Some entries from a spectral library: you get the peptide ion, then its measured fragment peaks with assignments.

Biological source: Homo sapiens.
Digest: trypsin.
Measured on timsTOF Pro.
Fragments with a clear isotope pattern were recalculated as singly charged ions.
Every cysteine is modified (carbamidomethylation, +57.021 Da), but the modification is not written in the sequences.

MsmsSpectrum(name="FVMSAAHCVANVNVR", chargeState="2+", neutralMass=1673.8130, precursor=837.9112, data=[(219.144, 4), (274.097, 2), (274.186, 6, "y2"), (291.118, 4), (361.173, 2), (370.140, 5), (371.199, 4, "y3-17"), (387.203, 4), (388.233, 5, "y3"), (394.205, 3), (397.191, 2), (419.187, 2), (424.944, 3), (469.205, 2), (481.204, 2), (502.726, 4), (508.250, 3), (510.265, 2), (518.243, 7, "b5-18"), (537.900, 2), (572.289, 3), (579.249, 3), (579.291, 3), (584.320, 3, "y5-17"), (595.267, 3), (601.339, 11, "y5"), (607.275, 3), (628.284, 4), (631.287, 6), (649.332, 8, "y12^2"), (649.808, 4), (660.242, 2), (672.379, 15, "y6"), (699.331, 4), (706.336, 2, "y13-17^2"), (716.351, 3, "a7"), (717.370, 2), (718.350, 3), (726.345, 2, "b7-18"), (744.357, 10, "b7"), (761.380, 2), (762.385, 6), (764.884, 3), (771.450, 11, "y7"), (772.449, 16), (783.345, 3), (813.370, 2), (821.909, 5), (849.378, 2), (904.372, 4, "b8"), (931.478, 35, "y8"), (1068.544, 26, "y9"), (1080.514, 3), (1086.460, 2), (1088.502, 2), (1139.573, 8, "y10"), (1139.587, 17), (1188.521, 3, "b11"), (1244.636, 2), (1297.621, 3, "y12"), (1298.659, 2), (1428.677, 35, "y13"), (1504.711, 2), (1674.822, 100, "p")])
Est. probability: 0.99